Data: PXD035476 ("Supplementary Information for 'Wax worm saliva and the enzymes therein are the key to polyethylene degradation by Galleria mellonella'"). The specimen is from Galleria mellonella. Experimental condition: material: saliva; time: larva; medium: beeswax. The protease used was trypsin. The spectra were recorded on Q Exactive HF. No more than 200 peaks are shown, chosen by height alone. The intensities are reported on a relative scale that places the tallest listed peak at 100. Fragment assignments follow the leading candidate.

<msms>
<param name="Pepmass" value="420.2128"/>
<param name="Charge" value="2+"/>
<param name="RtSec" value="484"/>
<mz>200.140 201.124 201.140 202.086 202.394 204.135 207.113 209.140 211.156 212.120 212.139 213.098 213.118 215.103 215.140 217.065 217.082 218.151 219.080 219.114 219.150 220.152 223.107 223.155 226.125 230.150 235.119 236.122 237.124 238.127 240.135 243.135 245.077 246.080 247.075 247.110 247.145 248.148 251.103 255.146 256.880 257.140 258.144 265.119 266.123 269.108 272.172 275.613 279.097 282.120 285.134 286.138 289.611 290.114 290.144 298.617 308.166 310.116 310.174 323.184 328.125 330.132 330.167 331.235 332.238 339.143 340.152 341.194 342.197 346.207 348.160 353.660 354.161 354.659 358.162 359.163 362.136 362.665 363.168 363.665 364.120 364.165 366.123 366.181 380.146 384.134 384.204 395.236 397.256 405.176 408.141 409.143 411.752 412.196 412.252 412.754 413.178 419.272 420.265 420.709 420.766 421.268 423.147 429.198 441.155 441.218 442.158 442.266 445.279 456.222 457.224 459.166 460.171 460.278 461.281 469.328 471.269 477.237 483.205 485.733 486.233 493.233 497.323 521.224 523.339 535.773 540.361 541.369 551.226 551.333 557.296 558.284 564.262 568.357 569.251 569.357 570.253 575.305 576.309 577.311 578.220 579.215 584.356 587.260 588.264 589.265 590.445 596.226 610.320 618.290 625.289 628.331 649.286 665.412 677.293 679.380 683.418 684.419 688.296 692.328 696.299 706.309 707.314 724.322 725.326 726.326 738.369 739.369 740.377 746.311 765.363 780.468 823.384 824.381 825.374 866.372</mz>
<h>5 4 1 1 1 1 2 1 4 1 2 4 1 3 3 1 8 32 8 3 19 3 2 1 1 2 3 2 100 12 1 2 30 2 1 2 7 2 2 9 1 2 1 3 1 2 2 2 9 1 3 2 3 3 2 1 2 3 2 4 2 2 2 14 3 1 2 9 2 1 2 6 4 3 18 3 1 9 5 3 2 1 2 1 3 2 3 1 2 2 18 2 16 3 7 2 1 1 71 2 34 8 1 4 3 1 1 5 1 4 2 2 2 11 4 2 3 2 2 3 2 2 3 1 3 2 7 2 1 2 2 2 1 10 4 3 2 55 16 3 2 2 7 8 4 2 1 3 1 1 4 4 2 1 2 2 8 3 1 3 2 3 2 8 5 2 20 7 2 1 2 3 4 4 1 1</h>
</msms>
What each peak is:
y2	218.15
y3	331.24
y4	460.28
y5	575.31
y6	738.37
b2	265.12
b3	380.15
y2-H2O	200.14
y2-NH3	201.12
y4-H2O	442.27
y5-H2O	557.30
y5-NH3	558.28
b2-H2O	247.11
b3-H2O	362.14
a2	237.12
DEI-H2O internal	340.15
DEI internal	358.16
YDE internal	408.14
DEIA internal	429.20
YDEI internal	521.22
a2 M+1	238.13
b2 M+1	266.12
y3 M+1	332.24
DEI internal M+1	359.16
YDE internal M+1	409.14
y4 M+1	461.28
y5 M+1	576.31
y5 M+2	577.31
y6 M+1	739.37
y6 M+2	740.38
Sequences that fit:
#1 TYDEIAK | 99%
Chemical formula: C37H58N8O14
Calculated mass: 838.4072 Da
Mass error: +4.5 ppm
Share of listed intensity explained: 39%
Bonds covered: 5 of 6
Observed mass: 838.411 Da
Order not fixed by the main ion series: A6-K7